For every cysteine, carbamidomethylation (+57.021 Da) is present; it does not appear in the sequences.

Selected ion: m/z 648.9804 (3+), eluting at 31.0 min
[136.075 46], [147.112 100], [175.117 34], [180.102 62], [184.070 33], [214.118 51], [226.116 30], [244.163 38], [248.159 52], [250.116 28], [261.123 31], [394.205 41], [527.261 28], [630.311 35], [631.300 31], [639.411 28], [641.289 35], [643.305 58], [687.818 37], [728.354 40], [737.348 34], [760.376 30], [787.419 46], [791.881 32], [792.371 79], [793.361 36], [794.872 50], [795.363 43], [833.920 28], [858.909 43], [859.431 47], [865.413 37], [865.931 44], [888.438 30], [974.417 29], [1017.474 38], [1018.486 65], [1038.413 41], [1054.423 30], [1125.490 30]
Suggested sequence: NNKDVDLEETHGTLMTK (fairly high)
PTMs: none
Calculated mass: 1943.9259 Da
Error: -3.3 ppm
Matched intensity: 34%
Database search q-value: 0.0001
From protein: Eukaryotic translation initiation factor 4 gamma 3-like (A0A7M6UG08)
Residues: 112-128
Species: Nasonia vitripennis
Measured neutral mass: 1943.919 Da
Residues whose order the peaks leave open: L7-E9, H11-M15
Matched peaks: y1 147.112, y2 248.159, y7++ 394.205, y11++ 630.311, precursor-NH3+++ 643.305, y12++ 687.818, y13-H2O++ 728.354, y13++ 737.348, y7 787.419, y14++ 794.872, y15++ 858.909, y8 888.438

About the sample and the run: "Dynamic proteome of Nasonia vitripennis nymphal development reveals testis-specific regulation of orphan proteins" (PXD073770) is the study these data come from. In terms of species, the sample is from Nasonia vitripennis. The protease used was trypsin. MS used: Q Exactive HF.